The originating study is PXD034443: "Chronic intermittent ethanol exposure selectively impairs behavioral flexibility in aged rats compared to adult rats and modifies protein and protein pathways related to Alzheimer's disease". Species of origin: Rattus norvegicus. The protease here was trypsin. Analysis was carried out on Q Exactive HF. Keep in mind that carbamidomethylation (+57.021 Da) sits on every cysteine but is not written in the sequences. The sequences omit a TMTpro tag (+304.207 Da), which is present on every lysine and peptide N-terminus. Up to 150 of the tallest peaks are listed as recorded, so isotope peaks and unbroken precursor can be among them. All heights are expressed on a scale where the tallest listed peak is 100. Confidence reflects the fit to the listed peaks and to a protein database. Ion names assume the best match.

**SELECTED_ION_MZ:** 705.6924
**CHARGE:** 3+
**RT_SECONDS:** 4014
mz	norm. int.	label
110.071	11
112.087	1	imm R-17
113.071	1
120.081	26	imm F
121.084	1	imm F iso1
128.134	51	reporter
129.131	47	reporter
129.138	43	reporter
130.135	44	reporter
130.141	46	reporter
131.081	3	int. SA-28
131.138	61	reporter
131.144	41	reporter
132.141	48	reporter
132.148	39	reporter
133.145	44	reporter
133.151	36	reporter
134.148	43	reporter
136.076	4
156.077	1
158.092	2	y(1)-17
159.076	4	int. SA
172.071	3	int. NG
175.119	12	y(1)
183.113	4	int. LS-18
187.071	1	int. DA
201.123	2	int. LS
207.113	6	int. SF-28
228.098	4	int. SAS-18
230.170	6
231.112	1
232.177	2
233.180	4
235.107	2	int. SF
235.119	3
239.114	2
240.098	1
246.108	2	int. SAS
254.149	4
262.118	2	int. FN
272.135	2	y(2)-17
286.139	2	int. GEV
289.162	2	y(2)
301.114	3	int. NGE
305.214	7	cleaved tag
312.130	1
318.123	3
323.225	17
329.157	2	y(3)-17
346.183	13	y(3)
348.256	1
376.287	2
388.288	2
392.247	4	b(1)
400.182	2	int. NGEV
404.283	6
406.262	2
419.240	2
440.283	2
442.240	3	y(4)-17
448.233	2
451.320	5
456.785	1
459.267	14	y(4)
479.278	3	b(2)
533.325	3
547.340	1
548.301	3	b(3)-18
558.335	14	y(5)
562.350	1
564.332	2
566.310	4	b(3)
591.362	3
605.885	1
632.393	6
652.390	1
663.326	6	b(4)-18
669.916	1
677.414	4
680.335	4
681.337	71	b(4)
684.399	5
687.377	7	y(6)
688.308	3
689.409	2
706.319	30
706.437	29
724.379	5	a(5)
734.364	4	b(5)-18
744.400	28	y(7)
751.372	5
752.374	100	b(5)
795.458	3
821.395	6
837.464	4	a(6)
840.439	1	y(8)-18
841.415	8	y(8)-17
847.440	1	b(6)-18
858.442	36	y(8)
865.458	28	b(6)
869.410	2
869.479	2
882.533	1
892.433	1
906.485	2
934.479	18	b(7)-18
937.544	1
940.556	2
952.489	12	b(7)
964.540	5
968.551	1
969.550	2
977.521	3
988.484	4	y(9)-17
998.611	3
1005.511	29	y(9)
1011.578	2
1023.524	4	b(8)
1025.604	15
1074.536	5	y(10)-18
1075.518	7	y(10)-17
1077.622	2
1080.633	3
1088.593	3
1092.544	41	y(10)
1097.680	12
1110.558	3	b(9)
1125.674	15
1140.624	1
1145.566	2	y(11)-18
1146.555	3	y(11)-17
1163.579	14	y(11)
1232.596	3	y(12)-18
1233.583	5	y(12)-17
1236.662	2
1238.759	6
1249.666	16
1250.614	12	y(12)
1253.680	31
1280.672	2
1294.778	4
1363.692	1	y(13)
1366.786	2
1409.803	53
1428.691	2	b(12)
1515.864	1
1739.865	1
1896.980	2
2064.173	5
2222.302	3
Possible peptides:
* SSSDALSASFNGEVLGNR - 0.99
Modifications: only the fixed ones
Elemental formula: C82[13C]7H144N24[15N]2O33
Theoretical neutral mass: 2114.0565 Da
Matched intensity: 74%
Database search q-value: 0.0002
Protein: Rho GTPase activating protein 32 (Arhgap32, A0ABK0LN08)
Residues: 755-772
Protein's organism: Rattus norvegicus
Order not fixed by the main ion series: none